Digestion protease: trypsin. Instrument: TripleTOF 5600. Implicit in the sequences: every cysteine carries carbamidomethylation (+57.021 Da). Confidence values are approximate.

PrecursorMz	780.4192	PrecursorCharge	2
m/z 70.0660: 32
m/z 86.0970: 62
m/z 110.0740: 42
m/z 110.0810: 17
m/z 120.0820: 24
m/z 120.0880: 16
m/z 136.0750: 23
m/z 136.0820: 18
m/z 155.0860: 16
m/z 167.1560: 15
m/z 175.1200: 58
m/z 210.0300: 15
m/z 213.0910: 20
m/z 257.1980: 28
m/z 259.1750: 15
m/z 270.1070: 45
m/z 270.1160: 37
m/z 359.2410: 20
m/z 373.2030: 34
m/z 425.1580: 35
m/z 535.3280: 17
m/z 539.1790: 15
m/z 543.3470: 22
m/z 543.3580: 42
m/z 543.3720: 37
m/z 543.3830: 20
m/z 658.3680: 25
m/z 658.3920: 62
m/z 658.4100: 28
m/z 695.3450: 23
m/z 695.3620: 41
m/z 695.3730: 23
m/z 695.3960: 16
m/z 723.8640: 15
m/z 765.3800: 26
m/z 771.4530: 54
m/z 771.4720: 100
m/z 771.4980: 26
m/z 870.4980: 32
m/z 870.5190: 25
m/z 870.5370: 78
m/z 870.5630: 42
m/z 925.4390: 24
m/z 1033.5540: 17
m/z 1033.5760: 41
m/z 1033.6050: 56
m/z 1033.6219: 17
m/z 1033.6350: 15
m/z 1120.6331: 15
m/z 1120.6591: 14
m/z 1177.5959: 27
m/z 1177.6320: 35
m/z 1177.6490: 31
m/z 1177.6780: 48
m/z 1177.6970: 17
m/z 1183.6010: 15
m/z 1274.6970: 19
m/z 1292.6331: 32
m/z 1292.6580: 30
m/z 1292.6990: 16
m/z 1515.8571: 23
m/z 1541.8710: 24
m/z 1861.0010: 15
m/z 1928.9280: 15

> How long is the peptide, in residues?
Peptide length = 15 residues.

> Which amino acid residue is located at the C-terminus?
R = arginine.

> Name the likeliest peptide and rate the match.
LGPDGSYVLDLAALR 0.99

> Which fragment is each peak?
imm(P) 70.0660, imm(L/I) 86.0970, imm(Y) 136.0750, y1 175.1200, GPD internal 270.1070, y3 359.2410, y5 543.3580, y6 658.3920, y13^2 695.3730, y7 771.4720, y8 870.5370, y9 1033.6050, y10 1120.6331, y11 1177.6490, b12-H2O 1183.6010, y12-H2O 1274.6970, y12 1292.6990